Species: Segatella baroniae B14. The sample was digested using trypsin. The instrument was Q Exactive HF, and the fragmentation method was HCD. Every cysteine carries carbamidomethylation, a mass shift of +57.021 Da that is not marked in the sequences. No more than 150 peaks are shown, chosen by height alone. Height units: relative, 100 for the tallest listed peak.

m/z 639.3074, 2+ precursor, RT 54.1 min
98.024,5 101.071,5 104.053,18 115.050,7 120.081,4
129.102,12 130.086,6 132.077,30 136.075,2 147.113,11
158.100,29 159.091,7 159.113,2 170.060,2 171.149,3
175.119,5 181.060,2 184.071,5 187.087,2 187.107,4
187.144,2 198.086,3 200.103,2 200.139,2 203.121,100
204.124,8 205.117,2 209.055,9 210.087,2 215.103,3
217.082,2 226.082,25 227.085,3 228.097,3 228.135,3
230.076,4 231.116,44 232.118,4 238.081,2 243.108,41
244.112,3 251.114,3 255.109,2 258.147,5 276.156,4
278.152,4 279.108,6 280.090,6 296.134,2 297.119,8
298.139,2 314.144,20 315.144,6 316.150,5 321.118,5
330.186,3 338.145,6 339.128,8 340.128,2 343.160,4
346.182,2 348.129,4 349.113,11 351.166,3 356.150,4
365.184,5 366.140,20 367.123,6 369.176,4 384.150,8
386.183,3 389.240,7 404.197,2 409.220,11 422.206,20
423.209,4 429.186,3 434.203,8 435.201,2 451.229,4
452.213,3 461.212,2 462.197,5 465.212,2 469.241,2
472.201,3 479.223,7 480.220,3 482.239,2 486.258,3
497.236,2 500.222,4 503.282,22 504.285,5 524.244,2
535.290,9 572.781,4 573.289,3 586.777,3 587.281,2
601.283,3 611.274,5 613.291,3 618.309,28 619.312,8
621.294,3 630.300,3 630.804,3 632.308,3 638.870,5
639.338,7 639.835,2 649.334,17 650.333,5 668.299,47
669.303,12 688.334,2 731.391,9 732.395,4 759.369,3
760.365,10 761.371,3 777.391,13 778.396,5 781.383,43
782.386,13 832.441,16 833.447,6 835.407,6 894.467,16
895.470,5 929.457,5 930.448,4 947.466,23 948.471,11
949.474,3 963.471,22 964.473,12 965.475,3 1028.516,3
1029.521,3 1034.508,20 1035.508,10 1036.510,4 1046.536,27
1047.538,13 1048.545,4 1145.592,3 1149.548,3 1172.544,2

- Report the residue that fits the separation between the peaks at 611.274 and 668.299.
  A gap of 57.025 fits glycine (G), residue mass 57.021.

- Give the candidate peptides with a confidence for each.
  1) (pyro)-QNGTIIGSDFSR: 0.99

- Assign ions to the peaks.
  668.299 y6; 781.383 y7; 226.082 b2; 366.140 b4-H2O; 649.334 b7-H2O; 894.467 y8; 782.386 y7 13C; 669.303 y6 13C; 409.220 y3; 209.055 b2-NH3; 384.150 b4; 479.223 b5-H2O; 367.123 b4-NH3; 101.071 imm. Q; 611.274 y5; 650.333 b7-H2O 13C; 895.470 y8 13C; 175.119 y1; 120.081 imm. F; 630.804 precursor-H2O++ 13C; 630.300 precursor-H2O++; 198.086 a2; 1149.548 y11-NH3; 227.085 b2 13C; 255.109 a3; 524.244 y4; 469.241 a5; 497.236 b5
Probable co-eluting peptide: NQAWQNIGSMK (2+), giving 147.113 y1; 243.108 b2; 278.152 y2; 314.144 b3; 365.184 y3; 422.206 y4; 500.222 b4; 535.290 y5; 777.391 y7; 963.471 y8; 1034.508 y9